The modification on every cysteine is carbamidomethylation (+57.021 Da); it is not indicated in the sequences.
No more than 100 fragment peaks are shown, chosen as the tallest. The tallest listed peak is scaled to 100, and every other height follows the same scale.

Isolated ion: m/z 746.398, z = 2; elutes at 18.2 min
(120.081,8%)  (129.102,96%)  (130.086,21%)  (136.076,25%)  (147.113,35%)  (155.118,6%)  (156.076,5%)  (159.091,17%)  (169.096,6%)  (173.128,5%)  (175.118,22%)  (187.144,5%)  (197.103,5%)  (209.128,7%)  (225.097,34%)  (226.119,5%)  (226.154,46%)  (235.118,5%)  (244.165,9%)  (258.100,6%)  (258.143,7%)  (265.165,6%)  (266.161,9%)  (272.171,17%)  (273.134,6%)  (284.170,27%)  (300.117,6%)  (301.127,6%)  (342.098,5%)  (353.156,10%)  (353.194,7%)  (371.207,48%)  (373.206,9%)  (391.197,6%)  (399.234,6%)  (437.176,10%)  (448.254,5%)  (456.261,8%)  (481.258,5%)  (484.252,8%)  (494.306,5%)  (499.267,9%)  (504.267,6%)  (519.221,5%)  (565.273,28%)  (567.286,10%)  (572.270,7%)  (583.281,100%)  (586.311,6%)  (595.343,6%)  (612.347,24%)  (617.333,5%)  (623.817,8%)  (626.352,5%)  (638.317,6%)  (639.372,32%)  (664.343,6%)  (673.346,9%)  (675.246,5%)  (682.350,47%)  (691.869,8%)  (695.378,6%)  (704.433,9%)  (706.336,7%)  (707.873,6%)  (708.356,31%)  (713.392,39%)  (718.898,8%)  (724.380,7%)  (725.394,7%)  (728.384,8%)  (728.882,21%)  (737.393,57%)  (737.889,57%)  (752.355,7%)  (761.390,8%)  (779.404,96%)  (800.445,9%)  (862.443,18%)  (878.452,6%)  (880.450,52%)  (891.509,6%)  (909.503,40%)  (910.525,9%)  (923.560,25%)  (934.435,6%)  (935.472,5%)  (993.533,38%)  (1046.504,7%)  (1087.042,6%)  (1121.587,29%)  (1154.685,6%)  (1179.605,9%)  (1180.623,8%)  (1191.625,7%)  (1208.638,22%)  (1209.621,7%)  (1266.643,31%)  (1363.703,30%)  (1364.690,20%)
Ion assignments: 129.102 y1-H2O, 130.086 y1-NH3, 147.113 y1, 159.091 imm. W, 197.103 SH-CO internal, 209.128 b2-NH3, 225.097 SH internal, 226.154 b2, 266.161 y2-H2O, 284.170 y2, 300.117 PDS internal, 353.194 y3-H2O, 371.207 y3, 437.176 PDSH internal, 481.258 b4-H2O, 484.252 PSWL internal, 499.267 b4, 565.273 y5-H2O, 583.281 y5, 612.347 b5, 664.343 y6-H2O, 673.346 b12^2+, 682.350 y6, 695.378 b6-H2O, 713.392 b6, 737.393 prec-H2O^2+, 737.889 prec-NH3^2+, 761.390 y7-H2O, 779.404 y7, 862.443 y8-H2O, 880.450 y8, 891.509 b8-H2O, 909.503 b8, 993.533 y9, 1121.587 b10, 1179.605 y10, 1208.638 b11, 1266.643 y11, 1363.703 y12
Top hit: KPSWLTPVPDSHK, near certain
Modifications: none
Chemical formula: C69H106N18O19
Calculated mass: 1490.7882 Da
Matched intensity: 68%
From protein: Proteasome activator complex subunit 4 (PSME4, Q14997)
Taxon: Homo sapiens
Measured neutral mass: 1490.781 Da
Order not fixed by the main ion series: P9-D10

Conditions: Species: Homo sapiens. Conditions of this sample: run type: fraction series; strain: HEK293; material: cells; dose: 1 mg peptide; fraction: 06. Proteins were proteolysed with trypsin. How were the ions fragmented? By HCD.